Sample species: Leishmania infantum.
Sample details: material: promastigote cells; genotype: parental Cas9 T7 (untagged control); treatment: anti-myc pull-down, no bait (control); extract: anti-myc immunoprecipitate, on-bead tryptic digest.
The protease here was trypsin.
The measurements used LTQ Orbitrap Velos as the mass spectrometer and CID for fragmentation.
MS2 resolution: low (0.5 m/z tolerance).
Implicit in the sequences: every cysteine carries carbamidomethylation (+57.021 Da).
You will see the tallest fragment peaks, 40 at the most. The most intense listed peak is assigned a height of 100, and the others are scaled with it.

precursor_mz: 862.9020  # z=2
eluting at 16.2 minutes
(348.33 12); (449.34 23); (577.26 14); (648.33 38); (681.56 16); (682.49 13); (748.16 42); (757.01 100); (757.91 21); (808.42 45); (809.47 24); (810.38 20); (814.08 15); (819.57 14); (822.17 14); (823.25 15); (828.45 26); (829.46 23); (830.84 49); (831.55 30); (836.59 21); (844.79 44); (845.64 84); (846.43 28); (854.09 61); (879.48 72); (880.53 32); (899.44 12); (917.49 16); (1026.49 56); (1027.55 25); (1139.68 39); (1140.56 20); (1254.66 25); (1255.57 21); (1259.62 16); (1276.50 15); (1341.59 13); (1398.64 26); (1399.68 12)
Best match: VLNGSDLM(+15.99)ACAQTGSGK
Match probability: 99%
Runners-up: nothing close
Modifications: oxidation on M8; Formula: C68H117N21O27S2; Intensity explained: 62%; Cleavages seen: 12 of 16; Protein match: Probable eukaryotic initiation factor 4A (LINF_320009100, A0A6L0XLA9); Residues: 167-183; Organism: Leishmania infantum; Observed mass: 1723.789 Da
Fragment assignments: y(4) 348.33 | y(5) 449.34 | y(6) 577.26 | y(7) 648.33 | y(15)++ 757.01 | y(8) 808.42 | y(8) 13C 809.47 | b(8)-H2O 828.45 | precursor-H2O++ 854.09 | y(9) 879.48 | y(9) 13C 880.53 | b(9)-H2O 899.44 | b(9) 917.49 | y(10) 1026.49 | y(10) 13C 1027.55 | y(11) 1139.68 | y(11) 13C 1140.56 | y(12) 1254.66 | y(12) 13C 1255.57 | b(12)-NH3 1259.62 | b(12) 1276.50 | y(13) 1341.59 | y(14) 1398.64 | y(14) 13C 1399.68